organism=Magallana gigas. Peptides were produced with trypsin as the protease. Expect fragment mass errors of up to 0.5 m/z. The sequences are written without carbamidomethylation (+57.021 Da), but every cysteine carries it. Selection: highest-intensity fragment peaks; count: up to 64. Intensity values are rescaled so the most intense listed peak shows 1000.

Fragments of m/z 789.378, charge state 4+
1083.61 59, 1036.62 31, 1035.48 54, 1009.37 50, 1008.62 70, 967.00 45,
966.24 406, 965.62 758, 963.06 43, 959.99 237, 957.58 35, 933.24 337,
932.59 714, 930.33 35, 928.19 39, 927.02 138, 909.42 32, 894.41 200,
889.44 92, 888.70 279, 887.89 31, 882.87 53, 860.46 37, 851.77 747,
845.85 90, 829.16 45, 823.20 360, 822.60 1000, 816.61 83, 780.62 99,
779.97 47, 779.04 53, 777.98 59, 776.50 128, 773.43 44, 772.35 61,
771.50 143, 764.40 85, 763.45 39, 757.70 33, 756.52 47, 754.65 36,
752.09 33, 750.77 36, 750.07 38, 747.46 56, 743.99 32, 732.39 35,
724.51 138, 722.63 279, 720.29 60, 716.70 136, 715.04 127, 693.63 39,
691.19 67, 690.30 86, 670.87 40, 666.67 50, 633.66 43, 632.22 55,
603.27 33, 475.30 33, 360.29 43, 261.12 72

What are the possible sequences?
MEVDQSPPEAGDNKVEKPSQGALDQTVER - 0.99

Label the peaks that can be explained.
[(261.12, "b2"), (360.29, "b3"), (475.30, "b4"), (603.27, "b5"), (632.22, "y5"), (690.30, "b6"), (715.04, "y13++ or y20+++"), (747.46, "y6"), (750.07, "b14++"), (822.60, "y23+++"), (829.16, "y15++"), (851.77, "y24+++"), (860.46, "y7"), (894.41, "y25+++"), (932.59, "y26+++"), (965.62, "y27+++")]

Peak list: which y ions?
y5, y6, y7, y15, y23, y24, y25, y26 and y27.

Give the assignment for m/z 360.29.
The peak at m/z 360.29 comes from b3, that is, the first 3 residues (MEV), charge 1+.

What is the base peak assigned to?
m/z 822.60: y23+++, the last 23 residues (PPEAGDNKVEKPSQGALDQTVER), charge 3+.

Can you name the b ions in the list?
b2, b3, b4, b5, b6 and b14.